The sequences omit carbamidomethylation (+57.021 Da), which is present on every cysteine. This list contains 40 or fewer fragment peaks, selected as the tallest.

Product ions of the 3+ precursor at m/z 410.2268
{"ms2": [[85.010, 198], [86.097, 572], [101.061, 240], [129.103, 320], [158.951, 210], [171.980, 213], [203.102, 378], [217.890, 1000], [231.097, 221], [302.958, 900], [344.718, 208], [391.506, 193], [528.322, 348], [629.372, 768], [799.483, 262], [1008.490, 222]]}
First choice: TEAQGITGARPK (probable)
Mods: none
Elemental formula: C51H89N17O18
Theoretical neutral mass: 1227.6571 Da
Error: +1.2 ppm
Share of listed intensity explained: 46%
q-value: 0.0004
From protein: G-protein coupled receptor-associated sorting protein 2 (GPRASP2, Q96D09)
Residues: 88-99
Measured neutral mass: 1227.659 Da
Residues the ladder does not order: T1-E2, A3-Q4, G5-I6, G8-K12
Labelled peaks: 86.097 is L/I immonium, 129.103 is y1-H2O, 203.102 is a2, 231.097 is b2, 528.322 is y5, 629.372 is y6, 799.483 is y8

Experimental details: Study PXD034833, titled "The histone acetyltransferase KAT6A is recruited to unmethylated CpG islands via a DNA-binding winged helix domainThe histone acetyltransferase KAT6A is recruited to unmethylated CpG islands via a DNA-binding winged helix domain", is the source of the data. The sample originates from Homo sapiens. The sample: strain: HEK293; material: cells; extract: FLAG immunoprecipitation. Proteolytic enzyme: trypsin. These are HCD spectra acquired on Q Exactive HF.